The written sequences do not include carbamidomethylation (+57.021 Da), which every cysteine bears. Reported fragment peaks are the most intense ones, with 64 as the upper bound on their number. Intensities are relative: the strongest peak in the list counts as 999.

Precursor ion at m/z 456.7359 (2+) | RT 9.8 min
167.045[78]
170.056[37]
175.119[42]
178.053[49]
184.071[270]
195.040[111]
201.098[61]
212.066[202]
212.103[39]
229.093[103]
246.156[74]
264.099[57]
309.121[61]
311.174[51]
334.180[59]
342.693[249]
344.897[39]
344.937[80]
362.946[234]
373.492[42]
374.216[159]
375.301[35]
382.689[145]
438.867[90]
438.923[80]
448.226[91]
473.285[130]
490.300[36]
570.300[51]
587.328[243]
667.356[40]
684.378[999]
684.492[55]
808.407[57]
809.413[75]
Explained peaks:
y1 +R	175.119
y2 +A	246.156
y3 +Q	374.216
y4 +V	473.285
y5 +N	587.328
y6 +P	684.378
y6++	342.693
b2 +NN	229.093
y5-NH3	570.300
y6-NH3	667.356
y6-NH3++	334.180
b2-NH3	212.066
b3-NH3	309.121
a2	201.098
precursor-NH3++	448.226
internal NP	212.103
internal PNV	311.174
ID: NNPNVQAR
Chance of being right: 0.99
Competing matches: none
Mods: none; Elemental formula: C36H61N15O13; Share of listed intensity explained: 63%; Precursor neutral mass: 911.457 Da; Order not fixed by the main ion series: none

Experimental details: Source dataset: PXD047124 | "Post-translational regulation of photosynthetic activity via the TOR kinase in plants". The sample under study is from Nicotiana benthamiana. The proteins underwent trypsin digestion. Precursors were fragmented using HCD; instrument: Q Exactive.